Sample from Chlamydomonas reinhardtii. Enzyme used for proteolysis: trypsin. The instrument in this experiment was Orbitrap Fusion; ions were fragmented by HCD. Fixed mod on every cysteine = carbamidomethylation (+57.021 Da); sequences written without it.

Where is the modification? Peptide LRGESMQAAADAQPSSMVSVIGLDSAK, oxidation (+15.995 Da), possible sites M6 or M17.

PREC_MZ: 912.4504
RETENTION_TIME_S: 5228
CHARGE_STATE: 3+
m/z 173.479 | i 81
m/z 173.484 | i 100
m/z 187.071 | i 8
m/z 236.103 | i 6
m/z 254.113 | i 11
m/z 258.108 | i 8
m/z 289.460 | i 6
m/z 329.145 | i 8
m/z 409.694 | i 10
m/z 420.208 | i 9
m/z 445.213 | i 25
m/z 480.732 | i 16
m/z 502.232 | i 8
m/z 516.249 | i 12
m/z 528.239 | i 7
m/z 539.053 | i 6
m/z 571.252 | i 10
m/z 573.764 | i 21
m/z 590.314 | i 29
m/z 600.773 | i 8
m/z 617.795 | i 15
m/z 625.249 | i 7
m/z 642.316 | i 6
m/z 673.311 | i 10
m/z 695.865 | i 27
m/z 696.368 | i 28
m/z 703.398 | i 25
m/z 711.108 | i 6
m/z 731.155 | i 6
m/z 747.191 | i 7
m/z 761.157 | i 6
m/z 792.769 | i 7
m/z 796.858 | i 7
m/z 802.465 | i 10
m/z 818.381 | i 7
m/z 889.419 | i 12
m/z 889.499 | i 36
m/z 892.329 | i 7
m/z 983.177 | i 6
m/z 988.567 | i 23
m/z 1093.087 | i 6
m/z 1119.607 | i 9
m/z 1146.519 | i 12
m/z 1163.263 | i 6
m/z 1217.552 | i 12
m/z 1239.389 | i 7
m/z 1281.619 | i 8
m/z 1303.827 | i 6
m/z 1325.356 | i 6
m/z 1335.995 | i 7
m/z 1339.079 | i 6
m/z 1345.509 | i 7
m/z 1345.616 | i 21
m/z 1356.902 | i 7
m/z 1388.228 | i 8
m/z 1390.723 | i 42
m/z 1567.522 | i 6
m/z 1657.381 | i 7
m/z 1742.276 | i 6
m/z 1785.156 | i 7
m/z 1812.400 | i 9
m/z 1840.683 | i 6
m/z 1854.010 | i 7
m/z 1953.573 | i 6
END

The modification lies on M6, hence LRGESM[Oxidation]QAAADAQPSSMVSVIGLDSAK. M6 accounts for b8++ at 445.213, y14++ at 695.865 and y14 at 1390.723, which M17 cannot do.

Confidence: high
Marked peaks:
y14 1390.723
y9 889.499
y6 590.314
y14++ iso1 696.368
y14++ 695.865
y7 703.398
b8++ 445.213
y10 988.567
b11++ 573.764
b13 1345.616
b9++ 480.732
b8 889.419
b12 1217.552
b10++ 516.249
b11 1146.519
b13++ 673.311
b7++ 409.694
y8 802.465
y11 1119.607
y4 420.208
b13-CH4SO 1281.619
AAD internal 258.108
AAAD internal 329.145
PSSMV internal 502.232
b12-NH3++ 600.773
GE internal 187.071
b7 818.381